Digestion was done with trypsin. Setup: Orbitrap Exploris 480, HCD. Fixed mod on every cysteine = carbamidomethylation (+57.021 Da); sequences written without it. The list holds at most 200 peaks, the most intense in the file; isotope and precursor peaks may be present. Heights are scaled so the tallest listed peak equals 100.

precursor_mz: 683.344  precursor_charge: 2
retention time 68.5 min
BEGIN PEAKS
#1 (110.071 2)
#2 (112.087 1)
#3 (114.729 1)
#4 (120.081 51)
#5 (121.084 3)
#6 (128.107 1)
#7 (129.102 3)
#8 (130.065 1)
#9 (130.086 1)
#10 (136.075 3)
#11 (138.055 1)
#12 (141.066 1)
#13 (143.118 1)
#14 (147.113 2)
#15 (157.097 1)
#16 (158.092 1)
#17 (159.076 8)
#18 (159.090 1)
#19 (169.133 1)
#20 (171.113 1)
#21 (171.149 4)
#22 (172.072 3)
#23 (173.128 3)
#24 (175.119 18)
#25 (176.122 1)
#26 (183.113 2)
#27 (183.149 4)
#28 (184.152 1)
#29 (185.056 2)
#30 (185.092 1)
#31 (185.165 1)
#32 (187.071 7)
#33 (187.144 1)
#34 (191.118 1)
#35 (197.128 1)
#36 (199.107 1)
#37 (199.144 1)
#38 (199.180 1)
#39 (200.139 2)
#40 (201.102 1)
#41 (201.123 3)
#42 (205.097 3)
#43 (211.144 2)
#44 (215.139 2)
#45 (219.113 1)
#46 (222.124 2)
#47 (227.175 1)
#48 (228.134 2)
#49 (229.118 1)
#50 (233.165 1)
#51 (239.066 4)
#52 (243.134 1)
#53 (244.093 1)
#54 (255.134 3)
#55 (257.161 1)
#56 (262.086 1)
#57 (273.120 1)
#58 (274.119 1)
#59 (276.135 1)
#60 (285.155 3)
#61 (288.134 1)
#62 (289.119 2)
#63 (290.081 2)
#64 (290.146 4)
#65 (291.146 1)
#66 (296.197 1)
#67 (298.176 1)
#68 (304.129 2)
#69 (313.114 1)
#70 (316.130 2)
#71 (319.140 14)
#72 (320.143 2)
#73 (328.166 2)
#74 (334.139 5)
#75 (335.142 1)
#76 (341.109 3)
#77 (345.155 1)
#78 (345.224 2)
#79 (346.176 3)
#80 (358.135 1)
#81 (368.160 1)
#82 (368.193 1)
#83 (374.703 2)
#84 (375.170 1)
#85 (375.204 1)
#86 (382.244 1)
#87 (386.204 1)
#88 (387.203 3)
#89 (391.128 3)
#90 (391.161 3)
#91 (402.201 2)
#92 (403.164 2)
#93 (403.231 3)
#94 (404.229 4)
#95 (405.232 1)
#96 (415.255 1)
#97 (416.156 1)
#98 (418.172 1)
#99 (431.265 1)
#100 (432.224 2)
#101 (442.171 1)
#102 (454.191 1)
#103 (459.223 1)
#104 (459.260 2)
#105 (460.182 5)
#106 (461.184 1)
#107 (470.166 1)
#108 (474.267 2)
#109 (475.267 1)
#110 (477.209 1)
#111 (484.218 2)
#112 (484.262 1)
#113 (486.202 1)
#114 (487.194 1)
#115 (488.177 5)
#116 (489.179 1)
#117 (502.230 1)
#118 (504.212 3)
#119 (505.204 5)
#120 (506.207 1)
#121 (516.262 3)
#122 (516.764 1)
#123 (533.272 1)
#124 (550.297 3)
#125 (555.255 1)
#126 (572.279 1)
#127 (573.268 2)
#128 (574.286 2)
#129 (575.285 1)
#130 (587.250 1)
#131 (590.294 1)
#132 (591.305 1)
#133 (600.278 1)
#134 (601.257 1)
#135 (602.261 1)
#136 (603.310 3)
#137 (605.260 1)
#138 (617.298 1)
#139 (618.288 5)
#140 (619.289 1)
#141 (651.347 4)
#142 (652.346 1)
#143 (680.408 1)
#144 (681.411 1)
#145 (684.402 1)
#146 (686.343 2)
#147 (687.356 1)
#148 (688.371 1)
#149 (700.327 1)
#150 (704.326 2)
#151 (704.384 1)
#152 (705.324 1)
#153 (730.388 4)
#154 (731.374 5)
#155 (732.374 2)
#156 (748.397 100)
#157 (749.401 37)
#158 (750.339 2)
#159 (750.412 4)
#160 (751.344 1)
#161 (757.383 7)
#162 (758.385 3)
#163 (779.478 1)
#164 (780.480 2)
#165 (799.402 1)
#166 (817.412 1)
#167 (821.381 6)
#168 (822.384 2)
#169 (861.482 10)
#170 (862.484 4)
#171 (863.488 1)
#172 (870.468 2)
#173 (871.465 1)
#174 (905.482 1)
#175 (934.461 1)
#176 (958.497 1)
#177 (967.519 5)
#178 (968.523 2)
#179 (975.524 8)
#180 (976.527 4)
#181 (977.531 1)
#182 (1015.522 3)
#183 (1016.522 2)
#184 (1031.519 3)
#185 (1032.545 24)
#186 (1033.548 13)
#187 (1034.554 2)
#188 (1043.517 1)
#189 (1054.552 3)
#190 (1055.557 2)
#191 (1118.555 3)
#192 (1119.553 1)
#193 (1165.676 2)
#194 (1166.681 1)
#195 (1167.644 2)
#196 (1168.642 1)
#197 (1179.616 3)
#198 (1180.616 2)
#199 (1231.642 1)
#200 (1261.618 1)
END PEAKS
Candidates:
- DAFGNIPTFIDR (confidence 0.99)
Share of listed intensity explained: 67%
Backbone bonds with an ion: 10 of 11
Order not shown by the fragments: D1-A2
Peak identities: 175.119 [y1], 290.146 [y2], 403.231 [y3], 550.297 [y4], 651.347 [y5], 748.397 [y6], 374.703 [y6^2], 861.482 [y7], 975.524 [y8], 1032.545 [y9], 1179.616 [y10], 187.071 [b2], 334.139 [b3], 391.161 [b4], 505.204 [b5], 618.288 [b6], 158.092 [y1-NH3], 273.120 [y2-NH3], 386.204 [y3-NH3], 533.272 [y4-NH3], 730.388 [y6-H2O], 731.374 [y6-NH3], 958.497 [y8-NH3], 1015.522 [y9-NH3], 316.130 [b3-H2O], 487.194 [b5-H2O], 488.177 [b5-NH3], 600.278 [b6-H2O], 601.257 [b6-NH3], 159.076 [a2], 477.209 [a5], 590.294 [a6], 171.113 [internal-PT-CO], 172.072 [internal-GN], 183.149 [internal-IP-CO], 191.118 [internal-AF-CO], 199.107 [internal-PT], 200.139 [internal-NI-CO], 205.097 [internal-FG], 211.144 [internal-IP], 219.113 [internal-AF], 228.134 [internal-NI], 229.118 [internal-ID], 276.135 [internal-AFG], 285.155 [internal-GNI], 319.140 [internal-FGN], 328.166 [internal-PTF-H2O], 346.176 [internal-PTF], 432.224 [internal-FGNI], 459.260 [internal-IPTF], 574.286 [internal-PTFID], 112.087 [Imm-R-NH3], 120.081 [Imm-F], 121.084 [Imm-F M+1], 176.122 [y1 M+1], 184.152 [internal-IP-CO M+1], 320.143 [internal-FGN M+1], 335.142 [b3 M+1], 375.204 [y6^2 M+1], 489.179 [b5-NH3 M+1], 506.207 [b5 M+1], 602.261 [b6-NH3 M+1], 619.289 [b6 M+1], 652.346 [y5 M+1], 732.374 [y6-NH3 M+1], 749.401 [y6 M+1], 862.484 [y7 M+1], 863.488 [y7 M+2], 976.527 [y8 M+1], 977.531 [y8 M+2], 1016.522 [y9-NH3 M+1], 1033.548 [y9 M+1], 1034.554 [y9 M+2], 1180.616 [y10 M+1]
Apparently also in the isolation window: VTITCEIISPIAM(+15.99)EEGLR [z=3] - 201.123 [b2], 345.224 [y3], 415.255 [b4], 474.267 [y4], 575.285 [b5], 603.310 [y5], 704.326 [b6], 817.412 [b7], 821.381 [y7], 934.461 [y8], 1031.519 [y9], 1118.555 [y10], 1231.642 [y11]